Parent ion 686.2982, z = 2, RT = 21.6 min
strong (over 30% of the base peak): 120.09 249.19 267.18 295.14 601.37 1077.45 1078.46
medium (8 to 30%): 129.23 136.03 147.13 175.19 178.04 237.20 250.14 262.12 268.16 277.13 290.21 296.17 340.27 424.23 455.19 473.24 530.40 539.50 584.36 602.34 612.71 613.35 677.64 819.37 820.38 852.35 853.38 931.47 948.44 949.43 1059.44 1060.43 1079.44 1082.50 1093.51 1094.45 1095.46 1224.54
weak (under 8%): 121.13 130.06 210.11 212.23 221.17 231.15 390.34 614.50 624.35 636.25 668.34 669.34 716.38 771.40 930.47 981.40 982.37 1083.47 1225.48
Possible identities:
#1 FFEECDPNKDK, probability 0.99
Mods: none | Chemical formula: C60H86N14O21S | Precursor mass error: +0.4 ppm | Backbone bonds with an ion: 9 of 10 | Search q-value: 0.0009 | Source protein: SPARC-like protein 1 (SPARCL1, Q14515) | Measured neutral mass: 1370.582 Da
Labelled peaks:
m/z 147.13: y1
m/z 262.12: y2
m/z 267.18: a2
m/z 277.13: b2-H2O
m/z 295.14: b2
m/z 390.34: y3
m/z 424.23: b3
m/z 530.40: y9-H2O++
m/z 539.50: y9++
m/z 584.36: y5-NH3
m/z 601.37: y5
m/z 602.34: y5 isotope
m/z 612.71: y10++
m/z 677.64: precursor-H2O++
m/z 716.38: y6
m/z 771.40: b6
m/z 819.37: y7
m/z 820.38: y7 isotope
m/z 930.47: y8-H2O
m/z 931.47: y8-NH3
m/z 948.44: y8
m/z 949.43: y8 isotope
m/z 982.37: b8
m/z 1059.44: y9-H2O
m/z 1077.45: y9
m/z 1078.46: y9 isotope
m/z 1082.50: a9
m/z 1093.51: b9-NH3
m/z 1224.54: y10
m/z 1225.48: b10

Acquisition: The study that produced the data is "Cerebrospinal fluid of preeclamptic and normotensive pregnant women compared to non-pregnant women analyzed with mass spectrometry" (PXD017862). Sample organism: Homo sapiens. Recorded for this sample: material: cerebrospinal fluid. Digestion enzyme: trypsin. The fragmentation method was HCD, and the measurements were made on Orbitrap Fusion Lumos. The fragment scans are low resolution (about ±0.5 m/z).